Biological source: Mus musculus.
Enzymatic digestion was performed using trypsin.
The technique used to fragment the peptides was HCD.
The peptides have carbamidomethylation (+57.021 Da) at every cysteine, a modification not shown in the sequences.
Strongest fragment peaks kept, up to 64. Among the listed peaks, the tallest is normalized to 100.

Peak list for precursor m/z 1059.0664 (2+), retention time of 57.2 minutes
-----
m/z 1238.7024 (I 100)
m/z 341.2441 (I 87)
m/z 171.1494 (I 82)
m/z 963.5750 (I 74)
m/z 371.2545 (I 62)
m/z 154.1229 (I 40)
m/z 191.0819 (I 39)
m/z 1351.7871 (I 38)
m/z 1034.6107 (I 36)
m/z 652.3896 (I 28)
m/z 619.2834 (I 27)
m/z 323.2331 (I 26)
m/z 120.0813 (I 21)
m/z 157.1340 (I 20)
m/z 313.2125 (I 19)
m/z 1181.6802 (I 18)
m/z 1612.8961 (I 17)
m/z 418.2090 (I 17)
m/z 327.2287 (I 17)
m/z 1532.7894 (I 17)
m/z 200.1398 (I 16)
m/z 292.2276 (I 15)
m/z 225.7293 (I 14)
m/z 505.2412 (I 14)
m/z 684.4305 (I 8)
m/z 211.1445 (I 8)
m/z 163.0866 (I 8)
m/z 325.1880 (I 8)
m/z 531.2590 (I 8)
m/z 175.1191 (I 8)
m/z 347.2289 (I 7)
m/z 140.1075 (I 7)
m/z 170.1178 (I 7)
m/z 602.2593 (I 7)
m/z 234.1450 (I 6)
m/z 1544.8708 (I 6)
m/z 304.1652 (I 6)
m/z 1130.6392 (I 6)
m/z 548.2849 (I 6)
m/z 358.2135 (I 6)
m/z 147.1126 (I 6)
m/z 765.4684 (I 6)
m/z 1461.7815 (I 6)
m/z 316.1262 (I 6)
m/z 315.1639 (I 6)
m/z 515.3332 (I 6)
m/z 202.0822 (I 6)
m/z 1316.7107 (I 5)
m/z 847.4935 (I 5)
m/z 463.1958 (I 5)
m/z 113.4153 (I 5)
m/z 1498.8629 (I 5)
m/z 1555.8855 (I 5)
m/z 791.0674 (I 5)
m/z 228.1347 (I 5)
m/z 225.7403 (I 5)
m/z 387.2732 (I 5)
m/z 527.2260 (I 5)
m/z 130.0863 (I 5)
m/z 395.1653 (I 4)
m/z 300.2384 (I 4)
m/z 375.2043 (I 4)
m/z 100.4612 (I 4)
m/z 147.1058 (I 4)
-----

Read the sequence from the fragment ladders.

The precursor m/z of 1059.0664 at charge 2+ translates to a neutral mass of 2116.118 Da.

The y series goes from the C-terminus, and its starting value is water plus a proton (19.018):
y1 175.1191: +156.1013 = R
y3 387.2732: +212.1541 = perhaps L/I + V (order unknown)
y4 515.3332: +128.0600 = Q
y5 652.3896: +137.0564 = H
y6 765.4684: +113.0788 = L/I
y8 963.5750: +198.1066 = perhaps P + T (order unknown)
y9 1034.6107: +71.0357 = A
y10 1181.6802: +147.0695 = F
y11 1238.7024: +57.0222 = G
y12 1351.7871: +113.0847 = L/I
y13 1498.8629: +147.0758 = F
y14 1555.8855: +57.0226 = G
y15 1612.8961: +57.0106 = G
Taking the last y ion from MH+ leaves 504.23 = an open gap

b ions read from the N-terminal end; the starting point is a proton (1.007):
b1 191.0819: +190.0746 = F with the terminal +43.01
b2 304.1652: +113.0833 = L/I
b3 418.2090: +114.0438 = N
b4 505.2412: +87.0322 = S
b? 619.2834: +114.0422 = perhaps N, or G + G

Result: (carb)-FLNSGGFLGFA(198.1066 Da)LHQ(212.1541 Da)R, incomplete where a mass is shown. I and L are not distinguished.

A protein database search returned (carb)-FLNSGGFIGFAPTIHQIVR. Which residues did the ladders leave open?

PT accounts for the 198.1066 gap (calc. 198.100).
IV accounts for the 212.1541 gap (calc. 212.152).
The peptide's calculated mass is 2116.122 Da.

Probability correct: 90%
Identified fragments: y11 = 1238.7024; y8 = 963.5750; b1 = 191.0819; y12 = 1351.7871; y9 = 1034.6107; y5 = 652.3896; b6 = 619.2834; Imm-F = 120.0813; y10 = 1181.6802; y15 = 1612.8961; b3 = 418.2090; internal LN-CO = 200.1398; b4 = 505.2412; a1 = 163.0866; y1 = 175.1191; b6-NH3 = 602.2593; b2 = 304.1652; y6 = 765.4684; internal NSGG = 316.1262; internal LNS = 315.1639; y4 = 515.3332; internal NS = 202.0822; y13 = 1498.8629; y14 = 1555.8855; internal LN = 228.1347; y3 = 387.2732; internal GGFI = 375.2043